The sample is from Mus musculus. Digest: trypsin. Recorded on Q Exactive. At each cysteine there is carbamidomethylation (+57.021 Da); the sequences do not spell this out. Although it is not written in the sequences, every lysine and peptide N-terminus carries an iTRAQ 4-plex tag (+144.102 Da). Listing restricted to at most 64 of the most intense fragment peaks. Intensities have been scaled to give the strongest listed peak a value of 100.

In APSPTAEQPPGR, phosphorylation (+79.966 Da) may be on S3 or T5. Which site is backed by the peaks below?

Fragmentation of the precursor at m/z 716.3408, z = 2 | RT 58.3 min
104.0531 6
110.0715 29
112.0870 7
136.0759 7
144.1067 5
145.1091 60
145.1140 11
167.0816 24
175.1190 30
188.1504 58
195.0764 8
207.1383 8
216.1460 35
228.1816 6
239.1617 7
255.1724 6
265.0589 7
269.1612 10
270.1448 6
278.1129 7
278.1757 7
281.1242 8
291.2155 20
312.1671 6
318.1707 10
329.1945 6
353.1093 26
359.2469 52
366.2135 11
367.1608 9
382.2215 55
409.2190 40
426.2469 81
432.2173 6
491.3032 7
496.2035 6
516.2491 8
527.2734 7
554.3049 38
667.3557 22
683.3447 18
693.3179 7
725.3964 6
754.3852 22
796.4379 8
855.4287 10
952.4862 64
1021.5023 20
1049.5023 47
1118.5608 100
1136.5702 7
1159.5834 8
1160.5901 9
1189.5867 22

Checked against y8 at 855.4287 and y9 at 952.4862: S3 fits, no fit for T5. The location is S3: APS(ph)PTAEQPPGR.

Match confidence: 99%
Peak assignments:
* 175.1190 = y1
* 329.1945 = y3
* 426.2469 = y4
* 554.3049 = y5
* 683.3447 = y6
* 754.3852 = y7
* 855.4287 = y8
* 952.4862 = y9
* 216.1460 = b1
* 312.1671 = y3-17
* 409.2190 = y4-17
* 1021.5023 = y10-98
* 1118.5608 = y11-98
* 382.2215 = b3-98
* 1159.5834 = b11-98
* 188.1504 = a1
* 667.3557 = parent-98^2+
* 265.0589 = internal PS(ph)
* 270.1448 = internal PTA
* 112.0870 = imm. R-17
* 145.1091 = tag ion
* 1160.5901 = b11-98 iso1